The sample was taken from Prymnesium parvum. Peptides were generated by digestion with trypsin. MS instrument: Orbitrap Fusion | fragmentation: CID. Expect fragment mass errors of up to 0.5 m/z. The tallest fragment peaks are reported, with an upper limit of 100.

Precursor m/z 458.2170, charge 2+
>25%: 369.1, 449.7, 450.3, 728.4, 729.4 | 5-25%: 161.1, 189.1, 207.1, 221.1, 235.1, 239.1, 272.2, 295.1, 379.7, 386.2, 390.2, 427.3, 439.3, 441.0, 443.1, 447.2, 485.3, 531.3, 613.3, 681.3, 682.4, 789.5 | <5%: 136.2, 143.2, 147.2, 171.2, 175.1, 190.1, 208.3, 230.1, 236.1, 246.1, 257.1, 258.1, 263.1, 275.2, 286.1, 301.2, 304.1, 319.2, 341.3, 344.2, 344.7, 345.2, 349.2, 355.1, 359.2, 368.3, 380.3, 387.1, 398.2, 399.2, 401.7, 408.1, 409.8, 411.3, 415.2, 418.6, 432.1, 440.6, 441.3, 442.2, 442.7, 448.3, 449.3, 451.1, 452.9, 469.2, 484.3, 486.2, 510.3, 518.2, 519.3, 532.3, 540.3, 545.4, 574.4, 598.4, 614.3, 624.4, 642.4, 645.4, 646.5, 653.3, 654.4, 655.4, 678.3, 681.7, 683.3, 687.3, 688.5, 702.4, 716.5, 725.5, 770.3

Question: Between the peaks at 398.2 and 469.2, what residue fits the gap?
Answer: The spacing comes out at 71.0. That corresponds to alanine (A), residue mass 71.0.

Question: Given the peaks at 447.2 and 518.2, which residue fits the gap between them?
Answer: With a residue mass of 71.0, alanine (A) matches the gap of 71.0.

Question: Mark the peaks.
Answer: 390.2: y3 | 447.2: y4 | 518.2: y5 | 681.3: y6 | 235.1: b2 | 398.2: b3 | 469.2: b4 | 613.3: b6 | 380.3: b3-H2O | 207.1: a2 | 136.2: imm. Y

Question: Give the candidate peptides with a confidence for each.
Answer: SFYAGSQR
Confidence: fairly high, 95%